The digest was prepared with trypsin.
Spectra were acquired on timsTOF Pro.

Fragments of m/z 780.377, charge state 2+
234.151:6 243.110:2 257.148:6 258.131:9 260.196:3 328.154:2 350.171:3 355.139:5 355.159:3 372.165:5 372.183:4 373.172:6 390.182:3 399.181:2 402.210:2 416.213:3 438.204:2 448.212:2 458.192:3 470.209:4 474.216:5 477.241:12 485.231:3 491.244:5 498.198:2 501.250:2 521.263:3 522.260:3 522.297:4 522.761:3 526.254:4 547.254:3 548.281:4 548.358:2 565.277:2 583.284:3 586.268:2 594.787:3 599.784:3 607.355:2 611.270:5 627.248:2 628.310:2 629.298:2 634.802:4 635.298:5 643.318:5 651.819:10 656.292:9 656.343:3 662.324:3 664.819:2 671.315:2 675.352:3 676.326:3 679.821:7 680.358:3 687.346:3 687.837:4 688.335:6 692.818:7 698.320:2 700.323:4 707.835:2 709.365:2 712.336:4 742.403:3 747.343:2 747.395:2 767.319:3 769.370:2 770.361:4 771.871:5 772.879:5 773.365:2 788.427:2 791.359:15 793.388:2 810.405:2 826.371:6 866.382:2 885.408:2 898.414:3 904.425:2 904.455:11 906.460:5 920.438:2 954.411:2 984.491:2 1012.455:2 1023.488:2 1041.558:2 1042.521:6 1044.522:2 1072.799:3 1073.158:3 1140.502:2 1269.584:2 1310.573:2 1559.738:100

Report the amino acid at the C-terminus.
It is lysine (K).

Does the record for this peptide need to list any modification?
No modification to report.

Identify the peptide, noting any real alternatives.
1) WANFHLENAGWSK - 99%

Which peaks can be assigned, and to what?
precursor 1559.738, y7 791.359, y4 477.241, y8 904.455, y11(2+) 651.819, b5 656.292, b3 372.165, precursor-NH3(2+) 771.871, b3-NH3 355.139, int ANFH 470.209, y5 548.281, y9(2+) 521.263, y10(2+) 594.787, y6 662.324, y12(2+) 687.346, b7 898.414, b8 1012.455, y3-H2O 402.210, b10 1140.502, y7-H2O 773.365, b12-H2O(2+) 698.320, int NAG 243.110, b6 769.370, y9-H2O 1023.488